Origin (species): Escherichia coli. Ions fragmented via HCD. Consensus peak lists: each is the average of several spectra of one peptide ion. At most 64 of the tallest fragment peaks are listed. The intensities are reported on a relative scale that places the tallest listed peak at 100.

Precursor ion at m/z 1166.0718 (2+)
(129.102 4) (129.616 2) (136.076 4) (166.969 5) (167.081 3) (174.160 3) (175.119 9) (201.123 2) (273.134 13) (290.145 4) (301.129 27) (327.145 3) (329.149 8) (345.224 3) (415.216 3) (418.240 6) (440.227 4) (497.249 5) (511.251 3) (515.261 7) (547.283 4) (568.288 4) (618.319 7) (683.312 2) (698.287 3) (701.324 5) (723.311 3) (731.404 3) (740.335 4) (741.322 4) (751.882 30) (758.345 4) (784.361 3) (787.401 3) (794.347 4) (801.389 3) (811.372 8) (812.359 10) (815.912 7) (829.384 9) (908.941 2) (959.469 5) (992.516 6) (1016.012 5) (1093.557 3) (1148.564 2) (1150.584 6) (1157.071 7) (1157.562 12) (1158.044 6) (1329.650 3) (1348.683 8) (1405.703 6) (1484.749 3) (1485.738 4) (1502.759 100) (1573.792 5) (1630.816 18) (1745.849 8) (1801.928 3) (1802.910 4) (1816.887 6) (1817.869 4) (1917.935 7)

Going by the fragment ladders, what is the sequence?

Neutral precursor mass: 2330.129 Da, from m/z 1166.0718 at charge 2+.

Starting from water plus a proton (19.018), the y series reads from the C-terminus:
y1 175.119: +156.101 = R
y2 290.145: +115.026 = D
y3 418.240: +128.095 = K
y4 547.283: +129.043 = E
y5 618.319: +71.036 = A
y6 731.404: +113.085 = L/I
y 992.516: +261.112 = a gap that could be F + N
y 1093.557: +101.041 = T
y 1150.584: +57.027 = G
y 1348.683: +198.099 = a gap that could be P + T
y 1405.703: +57.020 = G
y 1502.759: +97.056 = P
y 1573.792: +71.033 = A
y 1630.816: +57.024 = G
y 1745.849: +115.033 = D
y 1816.887: +71.038 = A
y 1917.935: +101.048 = T
Difference between MH+ and the last y ion: 413.20 = a stretch that the mass alone does not identify

b series from the N-terminal end, starting value H+ (1.007):
b2 301.129: +300.122 = a gap that could be H + Y, or N + W
b4 515.261: +214.132 = a gap that could be L/I + T
b 701.324: +186.063 = a gap that could be W, or A + D, or E + G
b 758.345: +57.021 = G
b 829.384: +71.039 = A

b 301.129 plus y 1917.935 differs from the neutral mass plus two protons by 113.08 = L/I

Result: [300.122 Da]LTADGAPG[198.099 Da]GT[261.112 Da]LAEKDR, incomplete where a mass is shown. I and L are not distinguished.

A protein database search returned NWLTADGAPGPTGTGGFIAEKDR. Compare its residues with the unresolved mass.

The gap of 300.122 is NW, calculated 300.122.
The gap of 198.099 is PT, calculated 198.100.
The gap of 261.112 is GGF, calculated 261.111.
The peptide's calculated mass is 2330.129 Da.

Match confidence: 99%
Explained peaks: y1 175.119 | a2 273.134 | y2 290.145 | b2 301.129 | y3 418.240 | b4-H2O 497.249 | internal PGPTGT 511.251 | b4 515.261 | y4 547.283 | b5-H2O 568.288 | y5 618.319 | b6-H2O 683.312 | b6 701.324 | y6 731.404 | b7-H2O 740.335 | b7-NH3 741.322 | y15(2+) 751.882 | b7 758.345 | y16(2+) 787.401 | a8 801.389 | b8-H2O 811.372 | b8-NH3 812.359 | y17(2+) 815.912 | b8 829.384 | y19(2+) 908.941 | y20(2+) 959.469 | y9 992.516 | y21(2+) 1016.012 | y10 1093.557 | y11 1150.584 | prec-H2O(2+) 1157.071 | prec-NH3(2+) 1157.562 | prec-NH3(2+) M+1 1158.044 | y13 1348.683 | y14 1405.703 | y15-H2O 1484.749 | y15-NH3 1485.738 | y15 1502.759 | y16 1573.792 | y17 1630.816 | y18 1745.849 | y19 1816.887 | y19 M+1 1817.869 | y20 1917.935